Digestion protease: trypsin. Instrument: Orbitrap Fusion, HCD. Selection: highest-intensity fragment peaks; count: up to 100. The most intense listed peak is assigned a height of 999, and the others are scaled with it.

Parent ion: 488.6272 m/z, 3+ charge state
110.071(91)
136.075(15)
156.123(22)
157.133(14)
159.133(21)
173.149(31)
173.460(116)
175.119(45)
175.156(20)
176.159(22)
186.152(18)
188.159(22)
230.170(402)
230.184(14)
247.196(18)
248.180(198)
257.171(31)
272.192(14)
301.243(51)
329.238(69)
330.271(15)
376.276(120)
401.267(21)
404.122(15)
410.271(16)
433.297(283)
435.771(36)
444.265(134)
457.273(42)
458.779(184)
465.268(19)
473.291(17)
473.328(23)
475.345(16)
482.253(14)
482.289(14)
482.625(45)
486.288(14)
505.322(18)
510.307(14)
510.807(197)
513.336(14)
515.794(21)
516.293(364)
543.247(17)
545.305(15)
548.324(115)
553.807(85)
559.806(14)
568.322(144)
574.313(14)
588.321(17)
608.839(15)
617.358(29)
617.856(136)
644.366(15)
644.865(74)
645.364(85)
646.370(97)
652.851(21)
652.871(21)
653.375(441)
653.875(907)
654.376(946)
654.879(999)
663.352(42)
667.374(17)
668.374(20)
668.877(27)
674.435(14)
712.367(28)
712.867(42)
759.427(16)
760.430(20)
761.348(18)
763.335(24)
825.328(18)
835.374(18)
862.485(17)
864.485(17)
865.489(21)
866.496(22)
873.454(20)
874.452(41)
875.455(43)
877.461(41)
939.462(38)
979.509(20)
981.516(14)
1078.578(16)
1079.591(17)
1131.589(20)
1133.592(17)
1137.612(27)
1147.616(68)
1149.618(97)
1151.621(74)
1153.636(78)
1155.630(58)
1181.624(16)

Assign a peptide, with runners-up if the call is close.
* (tmt)-VDK(tmt)DDGK(tmt) [99%]

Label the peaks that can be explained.
y1 = 376.276 | y2 = 433.297 | y3 = 548.324 | y4 = 663.352 | y5^2 = 510.807 | y6^2 = 568.322 | b1 = 329.238 | b2 = 444.265 | b3^2 = 401.267 | b4^2 = 458.779 | b5^2 = 516.293 | y6-17^2 = 559.806 | a1 = 301.243 | p-18^3 = 482.625 | internal-DK(tmt)D = 588.321 | tag ion = 230.170

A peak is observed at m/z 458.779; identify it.
You are looking at b4^2 at m/z 458.779, which corresponds to the first 4 residues (VDKD), charge 2+.